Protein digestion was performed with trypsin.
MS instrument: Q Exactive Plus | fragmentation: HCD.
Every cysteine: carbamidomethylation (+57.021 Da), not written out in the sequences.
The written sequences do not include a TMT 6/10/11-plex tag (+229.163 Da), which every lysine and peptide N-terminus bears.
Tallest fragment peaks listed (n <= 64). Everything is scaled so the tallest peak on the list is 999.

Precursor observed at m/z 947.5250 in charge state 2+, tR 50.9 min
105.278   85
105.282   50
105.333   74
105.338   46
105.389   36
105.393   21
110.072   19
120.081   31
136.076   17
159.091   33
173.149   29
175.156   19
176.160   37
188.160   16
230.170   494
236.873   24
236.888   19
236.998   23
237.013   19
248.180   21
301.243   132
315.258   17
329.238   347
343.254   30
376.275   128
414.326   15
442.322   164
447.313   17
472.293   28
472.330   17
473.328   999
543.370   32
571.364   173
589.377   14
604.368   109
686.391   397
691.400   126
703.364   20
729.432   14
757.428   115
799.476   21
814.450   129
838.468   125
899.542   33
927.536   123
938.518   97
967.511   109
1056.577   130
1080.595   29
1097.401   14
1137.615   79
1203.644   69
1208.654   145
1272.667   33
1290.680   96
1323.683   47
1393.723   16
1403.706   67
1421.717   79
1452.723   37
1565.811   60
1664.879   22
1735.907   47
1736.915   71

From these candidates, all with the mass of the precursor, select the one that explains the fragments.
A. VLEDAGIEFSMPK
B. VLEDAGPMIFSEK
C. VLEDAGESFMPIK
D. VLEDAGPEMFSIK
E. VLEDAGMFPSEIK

Pick A, VLEDAGIEFSMPK. Ion types: b and y; matched: 23 for A, 13 for B, 13 for C, 13 for D and 13 for E.

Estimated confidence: confident, 99%
What each peak is:
473.328 y2
230.170 intact tag
686.391 b4
329.238 b1
571.364 b3
442.322 b2
1208.654 y9
301.243 a1
1056.577 b8
814.450 b6
376.275 y1
691.400 y4
838.468 y5
927.536 b7
757.428 b5
604.368 y3
967.511 y6
938.518 parent-H2O 2+
1290.680 b10
1421.717 b11
1137.615 y8
1203.644 b9
1403.706 b11-H2O
1565.811 y12
1323.683 y10
1452.723 y11
1272.667 b10-H2O
899.542 a7
543.370 a3
120.081 immonium F
1080.595 y7
1393.723 a11
414.326 a2
729.432 a5